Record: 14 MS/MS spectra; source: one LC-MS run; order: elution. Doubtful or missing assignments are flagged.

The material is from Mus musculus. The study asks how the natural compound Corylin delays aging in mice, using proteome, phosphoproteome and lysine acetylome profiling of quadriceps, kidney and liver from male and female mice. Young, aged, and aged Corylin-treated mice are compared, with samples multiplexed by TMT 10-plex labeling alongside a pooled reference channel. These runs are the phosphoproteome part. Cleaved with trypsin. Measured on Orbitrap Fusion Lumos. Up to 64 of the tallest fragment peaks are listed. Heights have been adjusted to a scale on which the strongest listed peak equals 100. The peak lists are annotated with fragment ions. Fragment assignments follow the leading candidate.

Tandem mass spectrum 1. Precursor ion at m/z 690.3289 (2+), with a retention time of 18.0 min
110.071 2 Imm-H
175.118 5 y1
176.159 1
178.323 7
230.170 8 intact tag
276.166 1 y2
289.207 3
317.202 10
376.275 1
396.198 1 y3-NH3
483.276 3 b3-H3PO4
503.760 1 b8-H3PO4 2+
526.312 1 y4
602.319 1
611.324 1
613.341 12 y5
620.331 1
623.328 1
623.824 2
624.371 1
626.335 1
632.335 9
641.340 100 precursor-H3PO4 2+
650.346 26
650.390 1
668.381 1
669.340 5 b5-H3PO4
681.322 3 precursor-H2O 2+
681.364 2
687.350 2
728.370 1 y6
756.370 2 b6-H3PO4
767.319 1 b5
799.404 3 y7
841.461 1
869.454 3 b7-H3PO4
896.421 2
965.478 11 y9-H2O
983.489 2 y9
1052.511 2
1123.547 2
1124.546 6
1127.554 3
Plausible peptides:
1) [TMT6plex]-S[Phospho]PSADSIHTR (weak)
2) [TMT6plex]-SPS[Phospho]ADSIHTR (weak)
Too few site-determining ions to place the modification firmly.
Precursor neutral mass: 1378.643 Da

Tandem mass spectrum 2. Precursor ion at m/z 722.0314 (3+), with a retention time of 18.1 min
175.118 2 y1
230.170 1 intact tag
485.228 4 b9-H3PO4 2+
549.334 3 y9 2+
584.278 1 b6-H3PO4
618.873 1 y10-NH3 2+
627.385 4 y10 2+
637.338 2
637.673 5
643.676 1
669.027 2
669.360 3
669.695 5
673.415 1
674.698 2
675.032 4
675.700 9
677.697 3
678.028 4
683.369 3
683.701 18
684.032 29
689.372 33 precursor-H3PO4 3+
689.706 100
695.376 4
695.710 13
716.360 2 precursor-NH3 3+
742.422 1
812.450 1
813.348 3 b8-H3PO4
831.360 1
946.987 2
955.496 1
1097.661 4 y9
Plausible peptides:
1) [Acetyl]-SGTRAS[Phospho]NDRPPGTGGVK[TMT6plex]R (very weak)
2) [Acetyl]-S[Phospho]GTRASNDRPPGTGGVK[TMT6plex]R (very weak)
3) [Acetyl]-SGT[Phospho]RASNDRPPGTGGVK[TMT6plex]R (very weak)
Too few site-determining ions to place the modification firmly.
Precursor neutral mass: 2163.072 Da

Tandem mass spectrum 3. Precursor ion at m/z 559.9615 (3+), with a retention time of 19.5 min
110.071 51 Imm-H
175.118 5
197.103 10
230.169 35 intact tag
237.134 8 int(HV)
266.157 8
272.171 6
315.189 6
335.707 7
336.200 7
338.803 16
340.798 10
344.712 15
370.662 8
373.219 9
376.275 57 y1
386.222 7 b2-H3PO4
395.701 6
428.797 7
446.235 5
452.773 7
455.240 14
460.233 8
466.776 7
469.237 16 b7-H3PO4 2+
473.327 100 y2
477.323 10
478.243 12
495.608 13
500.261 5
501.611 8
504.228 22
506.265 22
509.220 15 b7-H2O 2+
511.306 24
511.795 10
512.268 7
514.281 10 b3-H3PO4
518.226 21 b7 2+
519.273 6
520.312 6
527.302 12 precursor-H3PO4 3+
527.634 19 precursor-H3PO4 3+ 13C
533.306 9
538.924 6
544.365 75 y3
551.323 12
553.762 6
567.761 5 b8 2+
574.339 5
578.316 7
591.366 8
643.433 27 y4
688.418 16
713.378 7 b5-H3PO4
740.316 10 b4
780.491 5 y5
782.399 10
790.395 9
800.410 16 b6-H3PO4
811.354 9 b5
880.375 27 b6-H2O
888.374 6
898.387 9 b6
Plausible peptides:
1) [TMT6plex]-S[Phospho]SQQASHVAPK[TMT6plex] (weak)
2) [TMT6plex]-SS[Phospho]QQASHVAPK[TMT6plex] (weak)
Too few site-determining ions to place the modification firmly.
Precursor neutral mass: 1676.863 Da

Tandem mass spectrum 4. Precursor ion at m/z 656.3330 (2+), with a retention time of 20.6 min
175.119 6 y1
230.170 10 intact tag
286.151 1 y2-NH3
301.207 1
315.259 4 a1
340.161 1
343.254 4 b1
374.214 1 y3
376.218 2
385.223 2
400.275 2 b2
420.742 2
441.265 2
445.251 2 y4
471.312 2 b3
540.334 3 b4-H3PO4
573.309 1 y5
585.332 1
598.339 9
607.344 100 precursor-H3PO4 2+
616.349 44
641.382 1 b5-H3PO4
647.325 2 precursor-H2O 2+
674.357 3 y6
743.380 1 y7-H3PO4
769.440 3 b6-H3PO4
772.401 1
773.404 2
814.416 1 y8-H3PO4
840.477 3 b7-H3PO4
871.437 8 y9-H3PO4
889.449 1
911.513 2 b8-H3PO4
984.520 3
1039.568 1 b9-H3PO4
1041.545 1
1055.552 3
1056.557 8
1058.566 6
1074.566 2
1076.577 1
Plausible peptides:
1) [TMT6plex]-IGAS[Phospho]TQAAQR (very strong)
Monoisotopic mass: 1310.6547 Da
Precursor neutral mass: 1310.651 Da

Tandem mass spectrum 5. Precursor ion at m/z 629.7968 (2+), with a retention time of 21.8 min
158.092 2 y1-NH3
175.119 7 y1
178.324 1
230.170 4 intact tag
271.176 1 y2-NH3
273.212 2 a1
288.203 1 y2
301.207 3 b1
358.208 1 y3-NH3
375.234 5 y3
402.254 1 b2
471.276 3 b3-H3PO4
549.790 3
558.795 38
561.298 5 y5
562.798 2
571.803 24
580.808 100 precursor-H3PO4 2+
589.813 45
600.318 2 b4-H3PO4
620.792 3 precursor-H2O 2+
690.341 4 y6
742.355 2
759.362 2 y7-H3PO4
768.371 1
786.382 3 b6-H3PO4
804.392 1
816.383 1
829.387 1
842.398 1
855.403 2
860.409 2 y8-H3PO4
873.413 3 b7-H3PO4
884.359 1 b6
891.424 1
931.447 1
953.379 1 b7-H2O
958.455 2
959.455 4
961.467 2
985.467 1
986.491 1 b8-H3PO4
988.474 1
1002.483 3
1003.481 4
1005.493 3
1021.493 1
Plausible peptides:
1) [TMT6plex]-ATS[Phospho]EGESLR (very strong)
Monoisotopic mass: 1257.5805 Da
Precursor neutral mass: 1257.579 Da

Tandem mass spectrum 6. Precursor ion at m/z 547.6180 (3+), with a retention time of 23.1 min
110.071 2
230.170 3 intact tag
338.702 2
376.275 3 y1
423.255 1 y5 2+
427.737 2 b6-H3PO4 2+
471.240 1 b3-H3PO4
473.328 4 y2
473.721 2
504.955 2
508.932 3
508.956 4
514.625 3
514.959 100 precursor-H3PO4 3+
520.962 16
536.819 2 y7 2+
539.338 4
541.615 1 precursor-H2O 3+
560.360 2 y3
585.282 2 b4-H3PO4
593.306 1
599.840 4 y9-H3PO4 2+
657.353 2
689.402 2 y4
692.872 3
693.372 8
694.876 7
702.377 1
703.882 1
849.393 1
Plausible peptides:
1) [TMT6plex]-DGS[Phospho]NIRESPK[TMT6plex] (very strong)
Monoisotopic mass: 1639.8336 Da
Precursor neutral mass: 1639.832 Da

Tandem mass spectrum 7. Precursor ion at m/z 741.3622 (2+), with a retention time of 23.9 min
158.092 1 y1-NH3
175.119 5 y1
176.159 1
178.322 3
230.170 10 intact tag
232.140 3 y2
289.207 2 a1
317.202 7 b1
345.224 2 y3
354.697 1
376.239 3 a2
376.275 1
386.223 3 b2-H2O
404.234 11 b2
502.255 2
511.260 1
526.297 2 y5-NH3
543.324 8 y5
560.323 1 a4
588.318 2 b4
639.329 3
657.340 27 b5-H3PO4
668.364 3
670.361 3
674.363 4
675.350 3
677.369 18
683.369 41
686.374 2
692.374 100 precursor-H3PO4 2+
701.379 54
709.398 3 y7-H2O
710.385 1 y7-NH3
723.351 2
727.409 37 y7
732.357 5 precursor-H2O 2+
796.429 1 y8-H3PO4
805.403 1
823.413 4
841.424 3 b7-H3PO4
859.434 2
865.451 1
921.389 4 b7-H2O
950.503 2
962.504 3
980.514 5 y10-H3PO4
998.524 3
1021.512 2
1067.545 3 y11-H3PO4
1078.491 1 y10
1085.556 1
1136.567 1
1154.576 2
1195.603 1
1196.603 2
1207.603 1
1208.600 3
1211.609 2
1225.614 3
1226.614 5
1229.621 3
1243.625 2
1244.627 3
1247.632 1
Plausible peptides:
1) [TMT6plex]-SSPSS[Phospho]PSPTLGR (very strong)
Monoisotopic mass: 1480.7126 Da
Precursor neutral mass: 1480.710 Da

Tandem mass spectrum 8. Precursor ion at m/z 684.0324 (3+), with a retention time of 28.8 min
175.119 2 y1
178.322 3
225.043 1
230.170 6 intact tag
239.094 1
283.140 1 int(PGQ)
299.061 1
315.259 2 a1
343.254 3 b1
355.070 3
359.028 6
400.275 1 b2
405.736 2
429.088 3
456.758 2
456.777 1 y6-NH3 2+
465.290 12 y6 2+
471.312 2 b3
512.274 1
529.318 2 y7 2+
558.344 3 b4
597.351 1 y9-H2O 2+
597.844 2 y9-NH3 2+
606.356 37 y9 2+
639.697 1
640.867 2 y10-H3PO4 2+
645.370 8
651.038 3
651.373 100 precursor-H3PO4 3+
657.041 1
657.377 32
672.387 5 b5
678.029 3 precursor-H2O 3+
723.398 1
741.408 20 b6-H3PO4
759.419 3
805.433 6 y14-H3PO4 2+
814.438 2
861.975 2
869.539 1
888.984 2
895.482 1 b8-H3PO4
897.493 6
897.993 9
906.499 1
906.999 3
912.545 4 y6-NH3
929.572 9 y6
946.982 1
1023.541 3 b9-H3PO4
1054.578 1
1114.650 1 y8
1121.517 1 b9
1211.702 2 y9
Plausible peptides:
1) [TMT6plex]-LGASNS[Phospho]PGQPNSVK[TMT6plex]R (very strong)
Monoisotopic mass: 2049.0774 Da
Precursor neutral mass: 2049.075 Da

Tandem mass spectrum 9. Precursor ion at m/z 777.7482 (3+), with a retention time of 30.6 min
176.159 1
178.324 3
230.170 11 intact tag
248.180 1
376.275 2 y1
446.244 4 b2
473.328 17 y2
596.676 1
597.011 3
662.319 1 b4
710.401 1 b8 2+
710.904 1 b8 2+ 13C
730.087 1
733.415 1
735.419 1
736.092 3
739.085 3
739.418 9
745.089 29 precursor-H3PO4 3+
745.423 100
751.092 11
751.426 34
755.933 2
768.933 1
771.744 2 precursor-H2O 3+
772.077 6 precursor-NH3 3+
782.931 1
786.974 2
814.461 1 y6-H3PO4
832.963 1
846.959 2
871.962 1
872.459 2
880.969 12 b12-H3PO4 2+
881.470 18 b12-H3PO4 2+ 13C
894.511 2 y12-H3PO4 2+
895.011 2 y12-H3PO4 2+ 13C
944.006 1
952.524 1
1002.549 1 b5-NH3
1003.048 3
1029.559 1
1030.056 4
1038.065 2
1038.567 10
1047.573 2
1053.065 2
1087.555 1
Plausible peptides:
1) [TMT6plex]-TDSEK[TMT6plex]PFRGSQS[Phospho]PK[TMT6plex] (moderate)
2) [TMT6plex]-TDSEK[TMT6plex]PFRGS[Phospho]QSPK[TMT6plex] (very weak)
Too few site-determining ions to place the modification firmly.
Precursor neutral mass: 2330.223 Da

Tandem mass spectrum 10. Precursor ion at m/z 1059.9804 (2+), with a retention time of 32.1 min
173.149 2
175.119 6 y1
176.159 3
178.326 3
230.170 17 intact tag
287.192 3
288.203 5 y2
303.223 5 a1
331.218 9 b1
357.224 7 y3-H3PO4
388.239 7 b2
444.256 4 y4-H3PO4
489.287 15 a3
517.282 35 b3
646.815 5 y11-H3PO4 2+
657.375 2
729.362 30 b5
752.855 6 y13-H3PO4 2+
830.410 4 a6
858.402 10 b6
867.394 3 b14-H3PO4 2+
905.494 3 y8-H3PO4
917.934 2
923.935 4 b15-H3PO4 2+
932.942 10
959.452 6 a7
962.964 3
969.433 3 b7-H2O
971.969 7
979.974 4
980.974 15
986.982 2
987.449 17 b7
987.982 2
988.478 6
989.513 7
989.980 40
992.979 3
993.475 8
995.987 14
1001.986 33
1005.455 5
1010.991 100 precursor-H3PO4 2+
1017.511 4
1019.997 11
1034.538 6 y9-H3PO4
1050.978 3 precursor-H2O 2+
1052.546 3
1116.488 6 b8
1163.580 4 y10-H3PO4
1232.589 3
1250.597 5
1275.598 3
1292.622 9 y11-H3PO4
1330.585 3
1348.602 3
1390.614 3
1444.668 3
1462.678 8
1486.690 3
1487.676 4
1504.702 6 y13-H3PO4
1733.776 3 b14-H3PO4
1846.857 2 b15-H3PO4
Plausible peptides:
1) [TMT6plex]-TGEPDEEEGTFRSS[Phospho]IR (strong)
2) [TMT6plex]-TGEPDEEEGTFRS[Phospho]SIR (very weak)
Too few site-determining ions to place the modification firmly.
Monoisotopic mass: 2117.9469 Da
Precursor neutral mass: 2117.946 Da

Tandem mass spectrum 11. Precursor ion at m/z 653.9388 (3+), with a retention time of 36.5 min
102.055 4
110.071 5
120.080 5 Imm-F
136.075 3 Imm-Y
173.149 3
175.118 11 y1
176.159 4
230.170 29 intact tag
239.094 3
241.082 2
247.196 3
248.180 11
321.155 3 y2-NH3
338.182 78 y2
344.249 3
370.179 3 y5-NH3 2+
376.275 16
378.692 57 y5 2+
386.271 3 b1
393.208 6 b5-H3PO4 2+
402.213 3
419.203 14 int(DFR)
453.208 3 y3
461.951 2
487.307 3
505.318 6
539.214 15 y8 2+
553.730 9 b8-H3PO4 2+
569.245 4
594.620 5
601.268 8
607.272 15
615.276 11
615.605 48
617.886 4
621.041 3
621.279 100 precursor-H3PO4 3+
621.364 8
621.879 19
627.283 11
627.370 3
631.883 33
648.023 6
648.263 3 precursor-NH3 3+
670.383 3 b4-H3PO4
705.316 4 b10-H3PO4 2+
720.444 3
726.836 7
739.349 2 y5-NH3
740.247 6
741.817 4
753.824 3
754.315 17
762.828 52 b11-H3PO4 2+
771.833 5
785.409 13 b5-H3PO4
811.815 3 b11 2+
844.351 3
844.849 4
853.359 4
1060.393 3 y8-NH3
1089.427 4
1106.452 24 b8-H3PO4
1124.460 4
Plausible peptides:
1) [TMT6plex]-RS[Phospho]QSDC[Methylthio]GDFRDYR (weak)
2) [TMT6plex]-RSQS[Phospho]DC[Methylthio]GDFRDYR (weak)
Too few site-determining ions to place the modification firmly.
Precursor neutral mass: 1958.795 Da

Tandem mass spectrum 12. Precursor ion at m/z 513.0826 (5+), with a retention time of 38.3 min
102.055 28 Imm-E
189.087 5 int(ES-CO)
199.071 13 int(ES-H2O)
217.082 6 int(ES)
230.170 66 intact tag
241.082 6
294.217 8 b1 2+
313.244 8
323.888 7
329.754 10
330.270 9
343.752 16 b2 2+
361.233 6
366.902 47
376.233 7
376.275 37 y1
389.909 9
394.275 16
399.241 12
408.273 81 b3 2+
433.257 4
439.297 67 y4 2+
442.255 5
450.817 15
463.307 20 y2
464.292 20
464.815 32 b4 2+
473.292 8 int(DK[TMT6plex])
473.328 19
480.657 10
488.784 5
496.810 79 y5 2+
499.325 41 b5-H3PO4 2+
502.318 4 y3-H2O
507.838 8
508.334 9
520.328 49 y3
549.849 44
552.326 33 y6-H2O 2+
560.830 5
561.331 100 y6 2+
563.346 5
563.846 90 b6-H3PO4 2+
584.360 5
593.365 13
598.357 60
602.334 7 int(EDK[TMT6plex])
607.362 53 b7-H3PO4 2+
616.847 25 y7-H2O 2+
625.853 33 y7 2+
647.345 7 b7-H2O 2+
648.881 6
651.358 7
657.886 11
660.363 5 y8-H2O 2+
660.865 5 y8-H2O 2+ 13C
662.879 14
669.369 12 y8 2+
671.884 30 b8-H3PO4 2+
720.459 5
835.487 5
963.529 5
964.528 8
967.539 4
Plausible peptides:
1) [TMT6plex]-K[TMT6plex]VELS[Phospho]ESEEDK[TMT6plex]GSK[TMT6plex] (strong)
Monoisotopic mass: 2560.3809 Da
Precursor neutral mass: 2560.377 Da

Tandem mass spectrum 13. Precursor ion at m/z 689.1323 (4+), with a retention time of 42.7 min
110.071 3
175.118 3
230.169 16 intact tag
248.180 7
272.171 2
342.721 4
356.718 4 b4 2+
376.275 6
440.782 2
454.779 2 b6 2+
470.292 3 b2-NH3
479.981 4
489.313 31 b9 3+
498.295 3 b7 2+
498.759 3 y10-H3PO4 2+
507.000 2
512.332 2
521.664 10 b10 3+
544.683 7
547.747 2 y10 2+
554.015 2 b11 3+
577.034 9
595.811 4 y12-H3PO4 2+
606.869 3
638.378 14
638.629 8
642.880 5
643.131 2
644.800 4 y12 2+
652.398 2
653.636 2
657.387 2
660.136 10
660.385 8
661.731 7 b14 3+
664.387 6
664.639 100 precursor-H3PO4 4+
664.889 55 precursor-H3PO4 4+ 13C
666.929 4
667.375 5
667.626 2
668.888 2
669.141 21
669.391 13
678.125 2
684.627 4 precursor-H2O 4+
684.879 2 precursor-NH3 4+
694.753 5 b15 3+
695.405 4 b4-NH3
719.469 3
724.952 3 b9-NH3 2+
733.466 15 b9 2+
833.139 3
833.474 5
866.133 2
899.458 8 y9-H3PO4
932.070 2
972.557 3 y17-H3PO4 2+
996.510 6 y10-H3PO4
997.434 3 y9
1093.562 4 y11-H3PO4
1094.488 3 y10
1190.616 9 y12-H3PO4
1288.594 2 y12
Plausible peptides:
1) [TMT6plex]-RTPQPVSIK[TMT6plex]PPPPEVVS[Phospho]RGSS (weak)
2) [TMT6plex]-RTPQPVSIK[TMT6plex]PPPPEVVSRGS[Phospho]S (weak)
Too few site-determining ions to place the modification firmly.
Precursor neutral mass: 2752.500 Da

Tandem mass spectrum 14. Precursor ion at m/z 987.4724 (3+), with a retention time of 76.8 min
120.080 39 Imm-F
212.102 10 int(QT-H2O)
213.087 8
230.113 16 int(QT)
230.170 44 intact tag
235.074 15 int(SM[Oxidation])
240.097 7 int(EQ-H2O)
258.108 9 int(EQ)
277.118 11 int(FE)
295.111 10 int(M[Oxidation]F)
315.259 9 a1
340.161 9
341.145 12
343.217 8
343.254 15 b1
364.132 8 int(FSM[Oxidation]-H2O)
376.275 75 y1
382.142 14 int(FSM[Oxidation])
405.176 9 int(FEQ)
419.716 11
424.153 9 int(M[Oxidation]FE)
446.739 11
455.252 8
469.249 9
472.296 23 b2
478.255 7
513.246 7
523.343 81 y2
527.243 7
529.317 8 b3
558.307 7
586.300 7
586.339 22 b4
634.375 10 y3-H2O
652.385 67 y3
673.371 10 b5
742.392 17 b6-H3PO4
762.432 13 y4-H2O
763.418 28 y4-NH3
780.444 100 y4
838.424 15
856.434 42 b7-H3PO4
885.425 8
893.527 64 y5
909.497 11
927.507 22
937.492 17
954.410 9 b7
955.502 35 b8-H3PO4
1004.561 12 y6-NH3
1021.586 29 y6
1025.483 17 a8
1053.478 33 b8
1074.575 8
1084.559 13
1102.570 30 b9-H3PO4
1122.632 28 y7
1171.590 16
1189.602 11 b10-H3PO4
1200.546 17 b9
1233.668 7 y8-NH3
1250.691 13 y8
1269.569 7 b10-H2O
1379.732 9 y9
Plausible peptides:
1) [TMT6plex]-IEGGSS[Phospho]NVFSM[Oxidation]FEQTQIQEFK[TMT6plex] (strong)
2) [TMT6plex]-IEGGS[Phospho]SNVFSM[Oxidation]FEQTQIQEFK[TMT6plex] (very weak)
Too few site-determining ions to place the modification firmly.
Monoisotopic mass: 2959.4080 Da
Precursor neutral mass: 2959.395 Da